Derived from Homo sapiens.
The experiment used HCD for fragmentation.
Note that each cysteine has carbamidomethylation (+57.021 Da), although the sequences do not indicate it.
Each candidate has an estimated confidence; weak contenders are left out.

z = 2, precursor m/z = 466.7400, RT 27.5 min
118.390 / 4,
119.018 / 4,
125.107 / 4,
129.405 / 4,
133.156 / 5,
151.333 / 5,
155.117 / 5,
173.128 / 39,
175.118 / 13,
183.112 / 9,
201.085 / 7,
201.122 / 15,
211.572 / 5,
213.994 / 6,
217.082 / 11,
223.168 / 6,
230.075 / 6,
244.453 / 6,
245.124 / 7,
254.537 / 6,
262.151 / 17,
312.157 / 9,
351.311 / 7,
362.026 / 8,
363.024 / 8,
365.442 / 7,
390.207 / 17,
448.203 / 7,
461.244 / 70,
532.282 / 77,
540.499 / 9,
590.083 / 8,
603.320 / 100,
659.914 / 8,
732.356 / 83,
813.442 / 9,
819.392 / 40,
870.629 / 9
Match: LSEAAAQSR
Certainty: 99%
Elemental formula: C37H65N13O15; Calculated monoisotopic mass: 931.4723 Da; Mass error: -7.4 ppm; Matched intensity: 78%; Taxon: Homo sapiens; Measured neutral mass: 931.465 Da; Residues the ladder does not order: none
Fragment ions: y(1)+ +R 175.118; y(2)+ +S 262.151; y(3)+ +Q 390.207; y(4)+ +A 461.244; y(5)+ +A 532.282; y(6)+ +A 603.320; y(7)+ +E 732.356; y(8)+ +S 819.392; b(2)+ +LS 201.122; y(2)-NH3+ 245.124; b(2)-H2O+ 183.112; b(3)-H2O+ 312.157; a(2)+ 173.128; internal EA 201.085; internal SE 217.082